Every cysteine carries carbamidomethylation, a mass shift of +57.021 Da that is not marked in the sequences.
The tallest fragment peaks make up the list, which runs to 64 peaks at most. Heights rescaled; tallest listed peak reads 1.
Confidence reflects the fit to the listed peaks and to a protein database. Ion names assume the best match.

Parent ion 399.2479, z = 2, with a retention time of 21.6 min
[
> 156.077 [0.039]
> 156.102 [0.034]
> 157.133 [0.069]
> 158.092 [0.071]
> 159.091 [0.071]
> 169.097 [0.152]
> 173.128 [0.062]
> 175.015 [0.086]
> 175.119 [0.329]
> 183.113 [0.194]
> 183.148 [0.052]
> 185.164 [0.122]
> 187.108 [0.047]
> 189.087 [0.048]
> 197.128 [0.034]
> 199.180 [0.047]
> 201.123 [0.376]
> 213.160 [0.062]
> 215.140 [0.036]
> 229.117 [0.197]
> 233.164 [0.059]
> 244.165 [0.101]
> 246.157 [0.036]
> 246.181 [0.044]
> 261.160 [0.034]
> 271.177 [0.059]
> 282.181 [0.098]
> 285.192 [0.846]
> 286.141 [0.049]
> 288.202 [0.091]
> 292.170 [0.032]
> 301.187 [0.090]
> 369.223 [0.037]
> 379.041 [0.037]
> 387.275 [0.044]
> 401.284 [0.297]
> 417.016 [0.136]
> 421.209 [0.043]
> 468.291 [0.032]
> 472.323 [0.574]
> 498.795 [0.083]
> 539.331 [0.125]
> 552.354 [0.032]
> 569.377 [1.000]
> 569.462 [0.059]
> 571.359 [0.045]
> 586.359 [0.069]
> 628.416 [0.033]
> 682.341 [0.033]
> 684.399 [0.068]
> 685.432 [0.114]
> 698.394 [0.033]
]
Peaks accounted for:
ion	m/z
y1 +R	175.119
y2 +L	288.202
y3 +L	401.284
y4 +A	472.323
y5 +P	569.377
y5++	285.192
y6 +D	684.399
b2 +ID	229.117
y1-NH3	158.092
y2-NH3	271.177
y5-NH3	552.354
a2	201.123
int. PA	169.097
int. PAL	282.181
Candidates:
* IDPALLR, leaning, 65%
* LDPALLR, doubtful, 30%
The sequence fits with Ile and with Leu.
Neutral mass: 796.481 Da

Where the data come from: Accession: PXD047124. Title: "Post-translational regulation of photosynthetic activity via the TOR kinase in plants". The sample was taken from Nicotiana benthamiana. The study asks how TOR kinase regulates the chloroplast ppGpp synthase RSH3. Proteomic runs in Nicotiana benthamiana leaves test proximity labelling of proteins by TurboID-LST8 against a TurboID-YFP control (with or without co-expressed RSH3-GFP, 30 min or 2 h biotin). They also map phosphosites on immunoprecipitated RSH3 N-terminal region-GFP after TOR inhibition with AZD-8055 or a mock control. Sample details: material: leaf; treatment: biotin labelling; time: 30 min; extract: streptavidin enrichment of biotinylated proteins. For digestion, trypsin was used. Data were collected with HCD fragmentation on Q Exactive.